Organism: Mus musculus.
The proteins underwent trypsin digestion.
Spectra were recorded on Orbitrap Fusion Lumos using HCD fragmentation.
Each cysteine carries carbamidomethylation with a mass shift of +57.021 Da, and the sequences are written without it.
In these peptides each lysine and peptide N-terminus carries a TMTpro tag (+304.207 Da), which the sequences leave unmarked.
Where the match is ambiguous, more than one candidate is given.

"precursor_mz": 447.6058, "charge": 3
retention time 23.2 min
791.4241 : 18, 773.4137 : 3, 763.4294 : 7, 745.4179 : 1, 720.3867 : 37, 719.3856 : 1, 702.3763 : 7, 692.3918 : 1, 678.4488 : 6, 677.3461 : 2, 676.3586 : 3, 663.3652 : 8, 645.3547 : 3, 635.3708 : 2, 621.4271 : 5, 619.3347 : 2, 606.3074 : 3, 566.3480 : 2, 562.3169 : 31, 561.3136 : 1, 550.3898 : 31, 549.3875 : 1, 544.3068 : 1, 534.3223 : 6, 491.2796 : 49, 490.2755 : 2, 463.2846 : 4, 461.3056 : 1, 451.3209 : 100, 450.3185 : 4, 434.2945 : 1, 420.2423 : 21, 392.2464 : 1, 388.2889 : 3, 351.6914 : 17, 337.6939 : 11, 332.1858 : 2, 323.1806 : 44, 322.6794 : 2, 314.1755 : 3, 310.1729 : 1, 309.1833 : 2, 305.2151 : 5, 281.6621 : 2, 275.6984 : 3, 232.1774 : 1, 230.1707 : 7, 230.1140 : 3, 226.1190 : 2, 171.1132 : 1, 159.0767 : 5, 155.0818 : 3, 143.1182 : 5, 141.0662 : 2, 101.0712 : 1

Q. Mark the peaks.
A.
| m/z | ion |
|---|---|
| 141.0662 | int(TG-H2O) |
| 143.1182 | int(AV-CO) |
| 159.0767 | int(TG) |
| 171.1132 | int(AV) |
| 230.1140 | int(ATG) |
| 275.6984 | y2^2+ |
| 305.2151 | tag ion |
| 392.2464 | a1 |
| 420.2423 | b1 |
| 434.2945 | y1-NH3 |
| 451.3209 | y1 |
| 463.2846 | a2 |
| 491.2796 | b2 |
| 534.3223 | a3 |
| 544.3068 | b3-H2O |
| 550.3898 | y2 |
| 562.3169 | b3 |
| 621.4271 | y3 |
| 635.3708 | a4 |
| 645.3547 | b4-H2O |
| 663.3652 | b4 |
| 678.4488 | y4 |
| 692.3918 | a5 |
| 702.3763 | b5-H2O |
| 720.3867 | b5 |
| 763.4294 | a6 |
| 773.4137 | b6-H2O |
| 791.4241 | b6 |

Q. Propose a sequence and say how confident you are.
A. DAATGAVK (0.99)

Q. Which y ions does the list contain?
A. y1, y2, y3 and y4.

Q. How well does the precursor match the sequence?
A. Error in ppm: -0.1 (calculated m/z 447.6058).

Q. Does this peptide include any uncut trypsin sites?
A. None present.

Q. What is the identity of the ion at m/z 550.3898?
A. m/z 550.3898 is labelled y2, which refers to the last 2 residues (VK), charge 1+.